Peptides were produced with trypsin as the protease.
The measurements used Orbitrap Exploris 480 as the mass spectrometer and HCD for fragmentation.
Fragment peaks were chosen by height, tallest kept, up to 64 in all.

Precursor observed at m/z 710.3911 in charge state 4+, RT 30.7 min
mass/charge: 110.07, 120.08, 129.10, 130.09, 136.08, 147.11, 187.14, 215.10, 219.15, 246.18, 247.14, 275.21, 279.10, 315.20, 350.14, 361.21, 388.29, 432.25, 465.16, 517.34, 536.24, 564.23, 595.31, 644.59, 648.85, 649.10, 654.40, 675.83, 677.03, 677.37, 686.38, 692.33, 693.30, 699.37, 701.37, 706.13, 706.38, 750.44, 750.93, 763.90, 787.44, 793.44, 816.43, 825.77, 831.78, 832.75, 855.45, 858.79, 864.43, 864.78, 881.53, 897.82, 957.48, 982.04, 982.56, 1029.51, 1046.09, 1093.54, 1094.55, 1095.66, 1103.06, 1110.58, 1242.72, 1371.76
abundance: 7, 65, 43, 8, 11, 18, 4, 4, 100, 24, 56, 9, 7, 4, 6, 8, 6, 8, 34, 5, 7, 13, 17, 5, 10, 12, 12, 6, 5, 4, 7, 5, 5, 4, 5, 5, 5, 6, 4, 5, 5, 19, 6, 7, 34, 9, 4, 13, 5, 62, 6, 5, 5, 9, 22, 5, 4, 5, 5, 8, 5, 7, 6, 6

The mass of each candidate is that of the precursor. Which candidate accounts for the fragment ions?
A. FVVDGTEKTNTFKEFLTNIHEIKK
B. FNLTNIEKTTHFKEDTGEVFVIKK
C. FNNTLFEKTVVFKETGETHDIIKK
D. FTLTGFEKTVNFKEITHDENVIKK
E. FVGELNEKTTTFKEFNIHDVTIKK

A. Matched b and y ions: 21 for A, 6 for B, 5 for C, 5 for D and 7 for E.

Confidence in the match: 90%
Interpreted peaks:
110.07: Imm-H
120.08: Imm-F
129.10: y1-H2O
130.09: y1-NH3
147.11: y1
215.10: int(VD)
219.15: a2
247.14: b2
275.21: y2
388.29: y3
517.34: y4
648.85: y22(4+)
649.10: y22(4+) M+1
654.40: y5
677.37: y11-H2O(2+)
686.38: y11(2+)
706.13: precursor-NH3(4+)
706.38: precursor-NH3(4+) M+1
750.44: y12(2+)
793.44: y20(3+)
831.78: y21(3+)
855.45: b22(3+)
864.78: y22(3+)
881.53: y7
897.82: y23(3+)
982.04: y16(2+)
982.56: y8
1046.09: y17(2+)
1095.66: y9
1110.58: y18(2+)
1242.72: y10
1371.76: y11